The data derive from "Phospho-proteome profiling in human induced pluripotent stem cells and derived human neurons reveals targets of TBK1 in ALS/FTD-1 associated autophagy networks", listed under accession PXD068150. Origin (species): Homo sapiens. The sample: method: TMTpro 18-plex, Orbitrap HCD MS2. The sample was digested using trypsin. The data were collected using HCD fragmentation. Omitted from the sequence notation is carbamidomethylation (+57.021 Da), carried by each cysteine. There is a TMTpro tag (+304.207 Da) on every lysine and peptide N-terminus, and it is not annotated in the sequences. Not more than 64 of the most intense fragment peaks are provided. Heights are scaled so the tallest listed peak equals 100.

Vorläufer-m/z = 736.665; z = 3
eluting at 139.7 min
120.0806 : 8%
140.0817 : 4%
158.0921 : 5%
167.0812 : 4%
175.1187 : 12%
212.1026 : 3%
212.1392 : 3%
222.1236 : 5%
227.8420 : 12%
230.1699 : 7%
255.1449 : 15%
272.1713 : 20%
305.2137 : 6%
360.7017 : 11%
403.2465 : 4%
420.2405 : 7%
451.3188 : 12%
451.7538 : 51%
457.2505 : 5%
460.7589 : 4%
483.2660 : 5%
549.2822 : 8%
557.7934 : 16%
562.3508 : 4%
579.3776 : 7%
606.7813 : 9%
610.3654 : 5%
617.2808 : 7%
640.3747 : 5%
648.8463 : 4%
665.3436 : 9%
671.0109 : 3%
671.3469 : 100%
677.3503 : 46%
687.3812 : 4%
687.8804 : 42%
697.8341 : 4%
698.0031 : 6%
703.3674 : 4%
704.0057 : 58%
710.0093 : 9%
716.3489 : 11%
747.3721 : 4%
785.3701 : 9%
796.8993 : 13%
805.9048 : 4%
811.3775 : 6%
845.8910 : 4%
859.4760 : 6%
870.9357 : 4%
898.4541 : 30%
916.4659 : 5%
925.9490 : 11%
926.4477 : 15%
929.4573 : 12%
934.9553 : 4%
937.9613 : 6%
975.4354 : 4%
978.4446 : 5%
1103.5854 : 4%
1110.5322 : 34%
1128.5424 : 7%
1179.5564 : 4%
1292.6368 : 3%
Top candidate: DSGRLS[Phospho]PDLS[Phospho]VCGQPR [almost certain]
Modifications: phosphorylation on S6 and phosphorylation on S10
Elemental formula: C78[13C]7H145N25[15N]2O35P2S
Theoretical neutral mass: 2206.9768 Da
Intensity explained: 42%
Cleavages seen: 8 of 15
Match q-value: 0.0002
Protein: Serine/threonine-protein kinase haspin (HASPIN, Q8TF76)
Protein positions: 142-157
Species: Homo sapiens
Neutral mass: 2206.973 Da
Order not shown by the fragments: S2-R4, L5-D8, L9-S10, G13-Q14
Explained peaks: {"158.0921": "y1-17", "175.1187": "y1", "255.1449": "y2-17", "272.1713": "y2", "305.2137": "whole tag", "360.7017": "b4^2+", "420.2405": "b1", "451.7538": "b6-98^2+", "457.2505": "y4", "557.7934": "b8-98^2+", "606.7813": "b8^2+", "617.2808": "y5", "697.8341": "b10-98^2+", "703.3674": "b4-17", "704.0057": "parent-98^3+", "716.3489": "y6", "747.3721": "b11-98^2+", "785.3701": "y7-98", "845.8910": "y15-98^2+", "898.4541": "y8-98", "1110.5322": "y10-98"}